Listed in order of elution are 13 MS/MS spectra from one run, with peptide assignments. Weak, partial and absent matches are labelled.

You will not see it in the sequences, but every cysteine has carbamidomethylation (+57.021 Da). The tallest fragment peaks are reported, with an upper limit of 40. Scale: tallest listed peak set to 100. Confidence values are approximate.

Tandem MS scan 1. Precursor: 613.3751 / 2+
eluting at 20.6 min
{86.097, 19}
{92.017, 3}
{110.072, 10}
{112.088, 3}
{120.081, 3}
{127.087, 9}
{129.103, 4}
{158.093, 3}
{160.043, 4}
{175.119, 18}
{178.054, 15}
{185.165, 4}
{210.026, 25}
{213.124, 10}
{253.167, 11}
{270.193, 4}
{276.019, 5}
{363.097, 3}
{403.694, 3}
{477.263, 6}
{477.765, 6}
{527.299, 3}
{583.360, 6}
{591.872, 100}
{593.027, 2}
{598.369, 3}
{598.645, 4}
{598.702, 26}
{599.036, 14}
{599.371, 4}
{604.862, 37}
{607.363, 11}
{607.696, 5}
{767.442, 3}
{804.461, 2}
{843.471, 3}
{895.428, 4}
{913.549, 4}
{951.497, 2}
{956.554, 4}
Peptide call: IRIASPEK(carb)IR - 40%
Fragment assignments: [(86.097, "immonium L/I"), (112.088, "immonium R-NH3"), (158.093, "y1-NH3"), (175.119, "y1"), (253.167, "b2-NH3"), (270.193, "b2"), (604.862, "precursor-NH3++"), (767.442, "b7"), (843.471, "y7"), (956.554, "y8")]

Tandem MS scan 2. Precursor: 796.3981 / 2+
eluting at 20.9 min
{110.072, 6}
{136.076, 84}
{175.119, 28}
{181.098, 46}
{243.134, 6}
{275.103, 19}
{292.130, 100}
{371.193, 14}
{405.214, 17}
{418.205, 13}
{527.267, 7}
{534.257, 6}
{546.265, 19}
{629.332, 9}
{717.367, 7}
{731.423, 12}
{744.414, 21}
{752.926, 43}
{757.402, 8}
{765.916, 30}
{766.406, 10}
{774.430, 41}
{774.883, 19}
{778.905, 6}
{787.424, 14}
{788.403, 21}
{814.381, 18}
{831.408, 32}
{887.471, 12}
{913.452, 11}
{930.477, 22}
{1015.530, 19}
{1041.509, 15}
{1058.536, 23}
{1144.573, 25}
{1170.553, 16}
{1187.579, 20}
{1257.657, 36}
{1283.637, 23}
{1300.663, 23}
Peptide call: YQLEQVNK(carb)QNER - 90%
Precursor mass error: +4.2 ppm
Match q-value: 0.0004
Organism: Candidatus Nitrospira
Fragment assignments: [(136.076, "immonium Y"), (175.119, "y1"), (243.134, "int. LE"), (275.103, "b2-NH3"), (292.130, "b2"), (371.193, "int. QLE"), (405.214, "b3"), (418.205, "y3"), (534.257, "b4"), (546.265, "y4"), (717.367, "y5"), (814.381, "y6-NH3"), (831.408, "y6"), (913.452, "y7-NH3"), (930.477, "y7"), (1041.509, "y8-NH3"), (1058.536, "y8"), (1170.553, "y9-NH3"), (1187.579, "y9"), (1283.637, "y10-NH3"), (1300.663, "y10")]

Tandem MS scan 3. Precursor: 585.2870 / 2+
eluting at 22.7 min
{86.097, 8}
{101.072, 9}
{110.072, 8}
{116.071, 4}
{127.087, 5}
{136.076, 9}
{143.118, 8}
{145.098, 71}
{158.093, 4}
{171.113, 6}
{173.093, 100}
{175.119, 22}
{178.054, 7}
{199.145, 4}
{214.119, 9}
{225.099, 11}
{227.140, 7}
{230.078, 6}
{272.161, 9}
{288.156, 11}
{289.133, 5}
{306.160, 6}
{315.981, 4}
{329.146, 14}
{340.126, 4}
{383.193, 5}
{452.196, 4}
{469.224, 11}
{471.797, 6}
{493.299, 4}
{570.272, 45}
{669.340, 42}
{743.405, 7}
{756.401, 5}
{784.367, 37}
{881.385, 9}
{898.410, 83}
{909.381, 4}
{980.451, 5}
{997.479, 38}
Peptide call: TAVNDVTYMR - 99%
Precursor mass error: +4.1 ppm
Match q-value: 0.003
Organism: Candidatus Nitrospira
Specificity: one end was not made by the enzyme
Fragment assignments: [(136.076, "immonium Y"), (143.118, "int. AV-CO"), (145.098, "a2"), (158.093, "y1-NH3"), (171.113, "int. AV"), (173.093, "b2"), (175.119, "y1"), (214.119, "int. VN"), (230.078, "int. ND"), (272.161, "b3"), (289.133, "y2-NH3"), (306.160, "y2"), (329.146, "int. VND"), (452.196, "y3-NH3"), (469.224, "y3"), (570.272, "y4"), (669.340, "y5"), (784.367, "y6"), (881.385, "y7-NH3"), (898.410, "y7"), (980.451, "y8-NH3"), (997.479, "y8")]

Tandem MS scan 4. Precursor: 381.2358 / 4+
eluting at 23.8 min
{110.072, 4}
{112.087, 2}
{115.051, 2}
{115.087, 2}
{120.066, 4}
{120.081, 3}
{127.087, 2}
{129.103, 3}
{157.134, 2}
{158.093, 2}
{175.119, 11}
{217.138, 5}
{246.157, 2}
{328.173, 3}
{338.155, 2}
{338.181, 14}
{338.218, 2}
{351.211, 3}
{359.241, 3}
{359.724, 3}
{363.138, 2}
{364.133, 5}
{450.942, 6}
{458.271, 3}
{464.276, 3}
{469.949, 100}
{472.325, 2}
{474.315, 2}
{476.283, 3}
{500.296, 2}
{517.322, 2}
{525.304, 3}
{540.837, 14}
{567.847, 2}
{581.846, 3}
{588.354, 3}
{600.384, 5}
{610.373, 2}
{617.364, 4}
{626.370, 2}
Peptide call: IGNRPNLRQLIAR picked at isotope +1 - 99%
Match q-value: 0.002
Organism: Candidatus Nitrospira
Fragment assignments: [(112.087, "immonium R-NH3"), (158.093, "y1-NH3"), (175.119, "y1"), (246.157, "y2"), (328.173, "int. GNR"), (359.241, "y3"), (450.942, "y11+++"), (469.949, "y12+++"), (472.325, "y4"), (525.304, "b9++"), (540.837, "y9++"), (581.846, "b10++"), (600.384, "y5"), (610.373, "y10-NH3++")]

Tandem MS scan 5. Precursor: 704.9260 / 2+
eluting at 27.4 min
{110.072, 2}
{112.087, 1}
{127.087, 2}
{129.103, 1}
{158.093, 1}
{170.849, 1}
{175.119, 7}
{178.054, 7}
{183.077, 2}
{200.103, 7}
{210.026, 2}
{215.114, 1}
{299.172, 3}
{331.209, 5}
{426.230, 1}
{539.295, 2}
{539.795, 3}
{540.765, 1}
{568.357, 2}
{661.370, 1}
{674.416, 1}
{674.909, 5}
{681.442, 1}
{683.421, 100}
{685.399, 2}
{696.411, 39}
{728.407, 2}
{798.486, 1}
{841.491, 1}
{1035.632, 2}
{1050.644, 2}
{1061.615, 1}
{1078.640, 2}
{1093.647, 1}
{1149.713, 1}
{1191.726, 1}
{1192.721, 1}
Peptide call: AQVLRLPK(carb)EVGR - 85%
Precursor mass error: +4.6 ppm
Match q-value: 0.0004
Organism: Candidatus Nitrospira
Fragment assignments: [(112.087, "immonium R-NH3"), (158.093, "y1-NH3"), (175.119, "y1"), (183.077, "b2-NH3"), (200.103, "b2"), (215.114, "y2-NH3"), (299.172, "b3"), (331.209, "y3"), (568.357, "b5"), (681.442, "b6"), (696.411, "precursor-NH3++"), (728.407, "y6"), (841.491, "y7"), (1050.644, "a9"), (1061.615, "b9-NH3"), (1078.640, "b9"), (1093.647, "y9-NH3"), (1191.726, "y10-H2O"), (1192.721, "y10-NH3")]

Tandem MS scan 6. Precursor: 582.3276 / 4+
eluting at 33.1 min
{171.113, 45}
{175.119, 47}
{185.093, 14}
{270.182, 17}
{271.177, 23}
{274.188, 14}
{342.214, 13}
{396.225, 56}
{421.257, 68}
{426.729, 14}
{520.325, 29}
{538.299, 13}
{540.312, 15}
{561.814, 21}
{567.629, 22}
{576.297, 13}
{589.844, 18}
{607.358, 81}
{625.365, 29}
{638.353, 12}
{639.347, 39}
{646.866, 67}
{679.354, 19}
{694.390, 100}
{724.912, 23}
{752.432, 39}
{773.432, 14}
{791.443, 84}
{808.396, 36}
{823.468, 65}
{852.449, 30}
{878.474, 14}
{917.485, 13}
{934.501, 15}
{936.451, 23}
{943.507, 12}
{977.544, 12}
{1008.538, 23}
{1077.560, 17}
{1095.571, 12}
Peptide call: no peptide assigned

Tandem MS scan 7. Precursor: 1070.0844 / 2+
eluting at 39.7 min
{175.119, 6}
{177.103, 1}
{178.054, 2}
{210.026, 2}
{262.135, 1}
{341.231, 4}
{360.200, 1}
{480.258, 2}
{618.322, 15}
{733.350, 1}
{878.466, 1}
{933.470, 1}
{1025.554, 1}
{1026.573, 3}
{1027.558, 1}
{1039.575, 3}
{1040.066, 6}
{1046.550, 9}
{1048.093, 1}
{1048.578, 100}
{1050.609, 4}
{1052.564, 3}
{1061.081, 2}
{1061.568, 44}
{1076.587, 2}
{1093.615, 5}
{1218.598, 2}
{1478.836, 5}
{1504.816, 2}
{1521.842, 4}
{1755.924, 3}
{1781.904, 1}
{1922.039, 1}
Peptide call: (carb)-ALRPQIAKGDISIDLNSER - 20%; ALRPQIAK(carb)GDISIDLNSER - 15%
Localization is not certain.
Fragment assignments, assuming the first: [(175.119, "y1"), (618.322, "y5"), (733.350, "y6"), (878.466, "y16++"), (933.470, "y8"), (1046.550, "y9"), (1061.081, "precursor-H2O++"), (1061.568, "precursor-NH3++"), (1076.587, "b10-NH3"), (1093.615, "b10"), (1218.598, "y11"), (1504.816, "b14-NH3"), (1521.842, "b14"), (1755.924, "y16")]

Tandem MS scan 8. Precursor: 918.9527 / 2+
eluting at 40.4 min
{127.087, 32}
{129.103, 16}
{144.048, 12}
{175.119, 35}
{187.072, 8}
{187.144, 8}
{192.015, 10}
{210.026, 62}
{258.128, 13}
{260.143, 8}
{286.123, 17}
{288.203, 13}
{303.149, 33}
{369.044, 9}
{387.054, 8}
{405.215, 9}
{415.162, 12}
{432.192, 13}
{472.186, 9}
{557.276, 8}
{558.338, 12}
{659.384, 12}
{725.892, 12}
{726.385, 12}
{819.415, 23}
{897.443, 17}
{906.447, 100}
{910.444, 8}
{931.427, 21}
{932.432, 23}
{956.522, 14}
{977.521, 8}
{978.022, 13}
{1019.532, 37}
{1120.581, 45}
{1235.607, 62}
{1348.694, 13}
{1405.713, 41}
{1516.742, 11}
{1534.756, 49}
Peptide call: MK(carb)EGLDTISCTGNVLR - 85%; (carb)-MKEGLDTISCTGNVLR - 5%
Localization is not certain.
Precursor mass error: +2.1 ppm
Organism: Candidatus Nitrospira
Fragment assignments, assuming the first: [(175.119, "y1"), (187.072, "int. EG"), (286.123, "b2-NH3"), (288.203, "y2"), (303.149, "b2"), (415.162, "b3-NH3"), (432.192, "b3"), (472.186, "b4-NH3"), (558.338, "y5"), (659.384, "y6"), (819.415, "y7"), (906.447, "y8"), (910.444, "precursor-NH3++"), (1019.532, "y9"), (1120.581, "y10"), (1235.607, "y11"), (1348.694, "y12"), (1405.713, "y13"), (1516.742, "y14-H2O"), (1534.756, "y14")]

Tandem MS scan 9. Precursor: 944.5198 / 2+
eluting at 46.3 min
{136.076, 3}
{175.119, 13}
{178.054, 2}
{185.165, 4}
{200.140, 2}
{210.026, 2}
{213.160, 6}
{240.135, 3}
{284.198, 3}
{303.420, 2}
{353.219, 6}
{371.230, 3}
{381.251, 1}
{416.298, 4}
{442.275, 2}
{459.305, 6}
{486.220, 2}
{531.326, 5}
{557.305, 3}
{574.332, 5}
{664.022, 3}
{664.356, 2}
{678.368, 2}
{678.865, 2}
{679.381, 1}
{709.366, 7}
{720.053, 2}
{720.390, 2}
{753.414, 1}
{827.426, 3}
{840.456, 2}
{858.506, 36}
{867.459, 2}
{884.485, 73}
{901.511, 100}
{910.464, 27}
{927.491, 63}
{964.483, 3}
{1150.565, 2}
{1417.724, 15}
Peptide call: LVASVPGLWHSISYTTR picked at isotope +1 - 99%
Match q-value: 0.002
Organism: Candidatus Nitrospira
Fragment assignments: [(136.076, "immonium Y"), (175.119, "y1"), (185.165, "a2"), (213.160, "b2"), (284.198, "b3"), (353.219, "b4-H2O"), (371.230, "b4"), (709.366, "y12++"), (827.426, "y7"), (964.483, "y8"), (1150.565, "y9"), (1417.724, "y12")]

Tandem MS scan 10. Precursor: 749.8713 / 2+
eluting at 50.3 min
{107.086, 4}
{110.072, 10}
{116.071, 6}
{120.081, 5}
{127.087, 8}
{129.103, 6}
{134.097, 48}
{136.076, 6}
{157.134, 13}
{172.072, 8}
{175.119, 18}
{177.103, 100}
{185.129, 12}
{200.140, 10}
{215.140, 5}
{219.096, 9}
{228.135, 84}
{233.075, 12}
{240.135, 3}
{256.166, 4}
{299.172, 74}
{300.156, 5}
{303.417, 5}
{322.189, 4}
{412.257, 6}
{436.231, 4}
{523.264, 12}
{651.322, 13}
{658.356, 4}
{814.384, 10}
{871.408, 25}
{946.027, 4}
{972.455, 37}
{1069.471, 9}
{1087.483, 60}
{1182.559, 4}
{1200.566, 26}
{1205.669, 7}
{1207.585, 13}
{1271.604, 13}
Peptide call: (carb)-AIAIDTGYQSNFR - 85%
Precursor mass error: +4.6 ppm
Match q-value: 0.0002
Organism: Candidatus Nitrospira
Fragment assignments: [(120.081, "immonium F"), (136.076, "immonium Y"), (157.134, "int. IA-CO"), (175.119, "y1"), (185.129, "int. IA"), (200.140, "a2"), (228.135, "b2"), (299.172, "b3"), (300.156, "int. AID"), (322.189, "y2"), (412.257, "b4"), (436.231, "y3"), (523.264, "y4"), (651.322, "y5"), (814.384, "y6"), (871.408, "y7"), (972.455, "y8"), (1069.471, "y9-H2O"), (1087.483, "y9"), (1182.559, "y10-H2O"), (1200.566, "y10"), (1271.604, "y11")]

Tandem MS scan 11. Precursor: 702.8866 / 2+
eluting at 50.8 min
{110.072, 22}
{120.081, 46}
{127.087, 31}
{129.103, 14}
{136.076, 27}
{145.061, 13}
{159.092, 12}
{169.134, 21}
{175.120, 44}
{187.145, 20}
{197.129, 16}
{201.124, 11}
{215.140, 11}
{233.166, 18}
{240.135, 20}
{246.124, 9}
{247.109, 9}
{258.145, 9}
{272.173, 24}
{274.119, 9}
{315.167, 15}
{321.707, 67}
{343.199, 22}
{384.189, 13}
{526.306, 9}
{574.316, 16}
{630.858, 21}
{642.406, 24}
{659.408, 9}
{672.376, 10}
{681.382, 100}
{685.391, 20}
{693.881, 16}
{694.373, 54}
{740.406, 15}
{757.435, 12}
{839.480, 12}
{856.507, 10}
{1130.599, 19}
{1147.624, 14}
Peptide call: (carb)-TIGSFVDTIRPR - 90%
Precursor mass error: +4.6 ppm
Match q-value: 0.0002
Organism: Candidatus Nitrospira
Fragment assignments: [(120.081, "immonium F"), (145.061, "b1"), (175.120, "y1"), (187.145, "int. TI-CO"), (197.129, "int. TI-H2O"), (215.140, "int. TI"), (240.135, "b2-H2O"), (258.145, "b2"), (272.173, "y2"), (315.167, "b3"), (384.189, "b4-H2O"), (574.316, "y10++"), (630.858, "y11++"), (642.406, "y5"), (693.881, "precursor-H2O++"), (694.373, "precursor-NH3++"), (740.406, "y6-NH3"), (757.435, "y6"), (839.480, "y7-NH3"), (856.507, "y7"), (1130.599, "y10-NH3"), (1147.624, "y10")]

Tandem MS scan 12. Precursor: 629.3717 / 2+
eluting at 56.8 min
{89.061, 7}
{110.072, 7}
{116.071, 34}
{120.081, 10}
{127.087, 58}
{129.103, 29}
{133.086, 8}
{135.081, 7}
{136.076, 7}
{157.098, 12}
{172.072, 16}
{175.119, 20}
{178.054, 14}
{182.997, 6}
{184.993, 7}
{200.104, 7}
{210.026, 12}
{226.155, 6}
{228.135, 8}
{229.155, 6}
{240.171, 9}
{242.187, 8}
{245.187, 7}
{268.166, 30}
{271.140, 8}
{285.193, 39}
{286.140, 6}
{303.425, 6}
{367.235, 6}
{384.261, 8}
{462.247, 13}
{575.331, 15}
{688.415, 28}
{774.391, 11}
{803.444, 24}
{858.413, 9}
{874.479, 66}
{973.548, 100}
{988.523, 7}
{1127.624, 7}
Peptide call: LK(carb)VADLITWR - 60%; (carb)-LKVADLITWR - 25%
Localization is not certain.
Organism: Candidatus Nitrospira
Fragment assignments, assuming the first: [(175.119, "y1"), (268.166, "b2-NH3"), (285.193, "b2"), (286.140, "int. VAD"), (367.235, "b3-NH3"), (384.261, "b3"), (462.247, "y3"), (575.331, "y4"), (688.415, "y5"), (803.444, "y6"), (874.479, "y7"), (973.548, "y8"), (1127.624, "y9-NH3")]

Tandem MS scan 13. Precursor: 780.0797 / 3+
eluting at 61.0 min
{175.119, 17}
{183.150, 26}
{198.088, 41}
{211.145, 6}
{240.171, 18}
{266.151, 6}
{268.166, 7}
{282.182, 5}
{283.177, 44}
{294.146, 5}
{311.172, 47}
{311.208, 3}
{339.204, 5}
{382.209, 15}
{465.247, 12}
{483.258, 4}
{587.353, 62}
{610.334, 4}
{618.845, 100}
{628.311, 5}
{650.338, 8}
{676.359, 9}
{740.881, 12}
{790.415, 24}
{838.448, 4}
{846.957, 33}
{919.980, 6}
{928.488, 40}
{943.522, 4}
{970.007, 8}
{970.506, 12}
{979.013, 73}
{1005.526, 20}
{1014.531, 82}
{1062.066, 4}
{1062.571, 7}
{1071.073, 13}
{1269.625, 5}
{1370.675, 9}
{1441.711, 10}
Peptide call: (carb)-GPIATYLVEDHRQLDGLLER - 85%
Precursor mass error: +4.1 ppm
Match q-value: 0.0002
Organism: Candidatus Nitrospira
Fragment assignments: [(175.119, "y1"), (183.150, "int. PI-CO"), (198.088, "b2"), (211.145, "int. PI"), (282.182, "int. PIA"), (283.177, "a3"), (311.172, "b3"), (382.209, "b4"), (465.247, "b5-H2O"), (483.258, "b5"), (587.353, "y5"), (610.334, "y10-NH3++"), (618.845, "y10++"), (628.311, "b6-H2O"), (676.359, "y11++"), (740.881, "y12++"), (790.415, "y13++"), (838.448, "y14-NH3++"), (846.957, "y14++"), (919.980, "y15-NH3++"), (928.488, "y15++"), (943.522, "y8"), (970.007, "y16-H2O++"), (970.506, "y16-NH3++"), (979.013, "y16++"), (1005.526, "y17-H2O++"), (1014.531, "y17++"), (1062.066, "y18-H2O++"), (1062.571, "y18-H2O++ 13C"), (1071.073, "y18++")]

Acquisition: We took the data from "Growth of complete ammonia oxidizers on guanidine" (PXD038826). Sample species: Candidatus Nitrospira inopinata. Cells lysed in urea/thiourea, reduced with DTT, alkylated with iodoacetamide, trypsin digested, desalted on C18 ZipTips; nanoLC-MS on Q Exactive HF, Orbitrap MS 350-1550 m/z at 120,000 resolution. Proteins were digested with trypsin. Instrument used: Q Exactive HF. Fragmentation used: HCD.